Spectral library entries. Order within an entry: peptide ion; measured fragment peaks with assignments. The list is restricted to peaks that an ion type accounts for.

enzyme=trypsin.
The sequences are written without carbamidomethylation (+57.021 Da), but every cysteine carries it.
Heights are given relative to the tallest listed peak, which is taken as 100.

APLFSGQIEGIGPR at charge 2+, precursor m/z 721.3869
169.104	41	b2
183.152	22	PL-CO internal
211.142	13	PL internal
235.111	14	FS internal
254.159	9	y2-H2O
255.155	9	y2-NH3
264.175	10	b3-H2O
282.188	23	b3
312.177	28	y3-NH3
329.194	19	y3
425.253	8	y4-NH3
482.273	12	y5-NH3
499.292	25	y5
610.309	8	y6-H2O
611.294	7	y6-NH3
628.342	19	y6
630.317	7	PLFSGQ internal
741.444	12	y7
852.453	10	y8-NH3
869.461	18	y8
926.483	30	b9-NH3
926.503	33	y9
996.494	11	y10-NH3
1013.526	56	y10
1142.611	9	y11-H2O
1160.579	100	y11
1273.693	15	y12
Certainty: 99%

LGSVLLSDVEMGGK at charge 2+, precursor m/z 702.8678
204.139	29	y2
240.140	79	b3-H2O
244.139	36	y3-NH3
258.147	73	b3
261.163	74	y3
298.135	17	LSD-H2O internal
302.135	38	SDV internal
316.155	29	LSD internal
357.211	29	b4
392.193	51	y4
415.225	19	LSDV internal
452.280	20	b5-H2O
503.231	29	y5-H2O
521.234	51	y5
620.322	36	y6
822.378	51	y8
935.437	100	y9
1048.508	48	y10
Certainty: 99%

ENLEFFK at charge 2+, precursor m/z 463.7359
226.088	22	b2-H2O
276.171	25	y2-H2O
277.129	26	y4-NH3 2+
294.183	100	y2
340.157	18	b3-NH3
357.169	12	b3
390.219	12	y6-H2O 2+
441.240	37	y3
552.281	29	y4-H2O
570.295	29	y4
780.388	11	y6-NH3
Certainty: 98%

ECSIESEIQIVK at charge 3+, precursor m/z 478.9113
130.092	58	y1-NH3
147.118	68	y1
246.177	33	y2
272.073	50	b2-H2O
290.085	49	b2
330.170	44	SIE internal
355.237	42	IQI internal
359.108	61	b3-H2O
359.275	41	y3
377.119	49	b3
458.227	44	SEIQ internal
469.320	61	y4-H2O
470.305	70	y4-NH3
472.186	49	b4-H2O
487.325	44	y4
600.404	100	y5
601.227	22	b5-H2O
706.288	16	b6
729.433	22	y6
816.482	16	y7
Certainty: 99%

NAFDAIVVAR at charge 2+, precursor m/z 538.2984
158.097	54	a2
175.121	39	y1
186.095	25	b2
229.132	22	y2-NH3
246.163	17	y2
300.156	34	DAI internal
316.128	23	b3-NH3
328.194	18	y3-NH3
334.142	53	AFD internal
345.231	22	y3
444.303	55	y4
557.370	45	y5
628.417	75	y6
743.462	30	y7
890.505	100	y8
Certainty: 99%

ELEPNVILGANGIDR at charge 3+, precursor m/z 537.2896
158.096	11	y1-NH3
175.125	65	y1
215.144	33	a2
225.129	13	b2-H2O
243.137	14	b2
273.116	13	y2-NH3
290.159	20	y2
311.174	80	PNV internal
372.174	12	b3
385.224	14	y3-H2O
403.241	10	y3
424.258	10	PNVI internal
443.227	13	y4-NH3
460.252	30	y4
557.279	12	y5-NH3
574.293	20	y5
583.285	10	b5
645.340	11	y6
664.333	21	b6-H2O
675.355	10	y13-H2O 2+
685.335	13	y7-NH3
702.344	100	y7
815.438	30	y8
Certainty: 99%